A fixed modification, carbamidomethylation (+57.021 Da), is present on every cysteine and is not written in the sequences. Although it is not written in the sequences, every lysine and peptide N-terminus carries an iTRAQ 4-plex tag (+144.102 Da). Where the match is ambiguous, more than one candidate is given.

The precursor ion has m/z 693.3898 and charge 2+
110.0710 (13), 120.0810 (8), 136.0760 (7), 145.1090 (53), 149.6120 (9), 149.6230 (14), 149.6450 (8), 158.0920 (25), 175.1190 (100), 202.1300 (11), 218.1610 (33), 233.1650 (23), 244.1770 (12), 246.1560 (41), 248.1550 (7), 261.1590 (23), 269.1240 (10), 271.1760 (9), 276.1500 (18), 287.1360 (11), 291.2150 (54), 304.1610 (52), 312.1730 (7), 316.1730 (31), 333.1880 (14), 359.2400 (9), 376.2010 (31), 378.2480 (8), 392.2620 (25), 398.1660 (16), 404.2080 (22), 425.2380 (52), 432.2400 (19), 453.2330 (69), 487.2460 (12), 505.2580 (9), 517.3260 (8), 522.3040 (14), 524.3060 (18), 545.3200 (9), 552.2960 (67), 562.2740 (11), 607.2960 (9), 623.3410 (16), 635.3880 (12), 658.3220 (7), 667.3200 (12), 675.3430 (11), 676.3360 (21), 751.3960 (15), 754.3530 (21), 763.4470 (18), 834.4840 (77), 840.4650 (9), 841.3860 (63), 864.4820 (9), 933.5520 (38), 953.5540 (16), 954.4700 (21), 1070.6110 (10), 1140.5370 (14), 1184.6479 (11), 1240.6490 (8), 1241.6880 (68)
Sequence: GGGHVAQIYAIR
P(correct): 99%
Mods: only the fixed ones
Formula: C59[13C]3H100N19[15N]O16
Theoretical neutral mass: 1384.7697 Da
Precursor error: -3.4 ppm
Explained intensity: 49%
Cleavages seen: 9 of 11
Neutral mass: 1384.765 Da
Residues whose order the peaks leave open: A10-I11
Fragment assignments:
110.0710 H immonium
136.0760 Y immonium
145.1090 intact tag
158.0920 y1-NH3
175.1190 y1
202.1300 b1
271.1760 y2-NH3
312.1730 b6++
316.1730 b3
359.2400 y3
376.2010 b7++
425.2380 a4
453.2330 b4
522.3040 y4
524.3060 a5
552.2960 b5
623.3410 b6
635.3880 y5
751.3960 b7
763.4470 y6
834.4840 y7
864.4820 b8
933.5520 y8
1070.6110 y9
1184.6479 y11

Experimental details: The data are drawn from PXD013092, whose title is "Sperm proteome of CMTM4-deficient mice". The analysed material came from Mus musculus. Digestion: trypsin. The spectra were recorded on Q Exactive.